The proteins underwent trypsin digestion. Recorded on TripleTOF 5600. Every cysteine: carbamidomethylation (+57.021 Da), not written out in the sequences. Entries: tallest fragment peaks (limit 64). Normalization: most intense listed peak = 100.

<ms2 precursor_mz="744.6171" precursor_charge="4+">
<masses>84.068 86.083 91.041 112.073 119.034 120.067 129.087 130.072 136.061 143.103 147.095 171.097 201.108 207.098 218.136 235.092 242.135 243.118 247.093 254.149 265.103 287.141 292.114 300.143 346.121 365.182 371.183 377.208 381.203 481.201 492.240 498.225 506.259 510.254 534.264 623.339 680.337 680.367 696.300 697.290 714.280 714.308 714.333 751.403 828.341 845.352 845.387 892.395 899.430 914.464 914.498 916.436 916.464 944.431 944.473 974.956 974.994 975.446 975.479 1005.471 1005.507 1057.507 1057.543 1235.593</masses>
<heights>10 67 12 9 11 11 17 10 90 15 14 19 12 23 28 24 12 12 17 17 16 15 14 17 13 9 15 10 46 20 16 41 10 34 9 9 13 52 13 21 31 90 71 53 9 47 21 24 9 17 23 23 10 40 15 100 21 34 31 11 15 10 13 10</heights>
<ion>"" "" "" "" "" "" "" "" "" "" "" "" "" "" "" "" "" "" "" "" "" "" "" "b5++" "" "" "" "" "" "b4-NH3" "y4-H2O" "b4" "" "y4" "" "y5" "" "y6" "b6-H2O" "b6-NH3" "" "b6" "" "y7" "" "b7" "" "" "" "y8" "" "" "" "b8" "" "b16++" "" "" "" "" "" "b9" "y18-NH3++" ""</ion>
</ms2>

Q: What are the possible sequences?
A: RPEDTDMVIFRENTEDIYAGIEYAK 0.99

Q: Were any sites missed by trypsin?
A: Yes; the enzyme missed 1, after R11.

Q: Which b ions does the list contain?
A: b4, b5, b6, b7, b8, b9 and b16.

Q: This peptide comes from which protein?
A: Isocitrate dehydrogenase [NADP] (icd, P39126), residues 134 to 158.

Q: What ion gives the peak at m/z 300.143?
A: At m/z 300.143: b5++, corresponding to the first 5 residues (RPEDT), charge 2+.